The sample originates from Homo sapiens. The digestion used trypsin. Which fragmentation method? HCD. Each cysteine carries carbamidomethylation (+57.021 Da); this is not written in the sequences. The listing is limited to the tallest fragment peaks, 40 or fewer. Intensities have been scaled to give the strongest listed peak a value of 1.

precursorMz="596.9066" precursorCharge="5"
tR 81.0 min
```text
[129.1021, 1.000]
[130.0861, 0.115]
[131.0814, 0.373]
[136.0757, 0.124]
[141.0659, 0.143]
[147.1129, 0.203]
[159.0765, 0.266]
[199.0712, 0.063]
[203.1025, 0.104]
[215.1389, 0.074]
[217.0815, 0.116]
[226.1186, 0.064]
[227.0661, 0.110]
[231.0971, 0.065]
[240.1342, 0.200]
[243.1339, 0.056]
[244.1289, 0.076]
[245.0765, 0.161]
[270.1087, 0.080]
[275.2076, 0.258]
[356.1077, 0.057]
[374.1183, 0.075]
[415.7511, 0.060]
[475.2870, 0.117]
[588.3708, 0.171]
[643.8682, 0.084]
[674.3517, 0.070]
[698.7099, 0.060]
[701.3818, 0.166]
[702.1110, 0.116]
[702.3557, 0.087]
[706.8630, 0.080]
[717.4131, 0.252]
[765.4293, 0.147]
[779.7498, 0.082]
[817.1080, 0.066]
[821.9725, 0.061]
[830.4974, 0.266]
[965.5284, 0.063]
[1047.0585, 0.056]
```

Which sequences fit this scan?
GTEDELDKYSEALKDAQEKLELAEKK (confidence 0.99)

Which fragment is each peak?
* 147.1129 = y1
* 275.2076 = y2
* 475.2870 = y4
* 588.3708 = y5
* 717.4131 = y6
* 830.4974 = y7
* 415.7511 = y7^2+
* 643.8682 = y11^2+
* 701.3818 = y12^2+
* 765.4293 = y13^2+
* 821.9725 = y14^2+
* 965.5284 = y17^2+
* 1047.0585 = y18^2+
* 817.1080 = y21^3+
* 159.0765 = b2
* 129.1021 = y1-H2O
* 130.0861 = y1-NH3
* 141.0659 = b2-H2O
* 270.1087 = b3-H2O
* 131.0814 = a2
* 199.0712 = internal-SE-H2O
* 203.1025 = internal-TE-CO
* 215.1389 = internal-EL-CO
* 217.0815 = internal-SE
* 227.0661 = internal-ED-H2O
* 231.0971 = internal-TE
* 243.1339 = internal-EL
* 244.1289 = internal-DK
* 245.0765 = internal-ED
* 356.1077 = internal-EDE-H2O
* 374.1183 = internal-EDE
* 136.0757 = imm. Y

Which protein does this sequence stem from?
Tropomyosin alpha-3 chain (TPM3, P06753), residues 53 to 78; the same sequence is also encoded elsewhere (other genes: 1).

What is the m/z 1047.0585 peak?
The ion observed at m/z 1047.0585 is y18^2+. It represents the last 18 residues (YSEALKDAQEKLELAEKK), charge 2+.

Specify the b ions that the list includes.
b2.

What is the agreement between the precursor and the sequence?
The calculated value is m/z 596.9058, and the resulting error is +1.4 ppm.